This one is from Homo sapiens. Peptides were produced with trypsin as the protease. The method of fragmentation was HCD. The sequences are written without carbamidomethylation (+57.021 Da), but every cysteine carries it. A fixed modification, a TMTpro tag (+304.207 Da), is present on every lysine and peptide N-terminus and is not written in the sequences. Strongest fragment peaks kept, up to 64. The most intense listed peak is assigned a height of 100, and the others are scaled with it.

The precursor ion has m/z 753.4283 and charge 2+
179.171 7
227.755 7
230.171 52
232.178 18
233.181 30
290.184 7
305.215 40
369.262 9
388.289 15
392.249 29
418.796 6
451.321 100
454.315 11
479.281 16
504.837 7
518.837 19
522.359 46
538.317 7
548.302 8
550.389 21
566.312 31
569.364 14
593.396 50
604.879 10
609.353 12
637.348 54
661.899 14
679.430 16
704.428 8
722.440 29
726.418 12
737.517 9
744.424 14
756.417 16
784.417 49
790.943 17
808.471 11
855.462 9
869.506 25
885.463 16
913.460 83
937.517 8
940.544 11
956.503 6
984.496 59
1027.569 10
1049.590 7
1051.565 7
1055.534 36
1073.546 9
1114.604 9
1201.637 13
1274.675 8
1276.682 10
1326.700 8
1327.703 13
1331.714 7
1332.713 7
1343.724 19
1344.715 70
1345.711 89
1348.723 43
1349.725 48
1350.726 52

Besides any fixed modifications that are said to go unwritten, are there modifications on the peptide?
No, none.

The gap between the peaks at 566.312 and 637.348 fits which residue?
Taking the difference yields 71.036, in agreement with alanine (A), residue mass 71.037.

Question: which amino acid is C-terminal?
K = lysine.

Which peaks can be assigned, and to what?
y1 +K = 451.321, y2 +A = 522.359, y3 +A = 593.396, y4 +E = 722.440, y5 +F = 869.506, y6 +A = 940.544, y7 +S = 1027.569, y8 +S = 1114.604, b1 +S = 392.249, b2 +S = 479.281, b3 +S = 566.312, b4 +A = 637.348, b5 +F = 784.417, b6 +E = 913.460, b7 +A = 984.496, b8 +A = 1055.534, y4-18 = 704.428, b3-18 = 548.302, a3 = 538.317, a4 = 609.353, a5 = 756.417, a6 = 885.463, a7 = 956.503, parent-18^2+ = 744.424, cleaved tag = 305.215

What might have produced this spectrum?
SSSAFEAAK
How sure: 0.99

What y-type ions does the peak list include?
y1, y2, y3, y4, y5, y6, y7 and y8.

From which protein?
NEDD4-like E3 ubiquitin-protein ligase WWP1 (WWP1, Q9H0M0), residues 320 to 328.

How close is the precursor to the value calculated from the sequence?
Calculated m/z: 753.4264; error: +2.5 ppm.

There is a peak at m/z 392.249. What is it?
It is b1 at m/z 392.249: the first residue (S), charge 1+.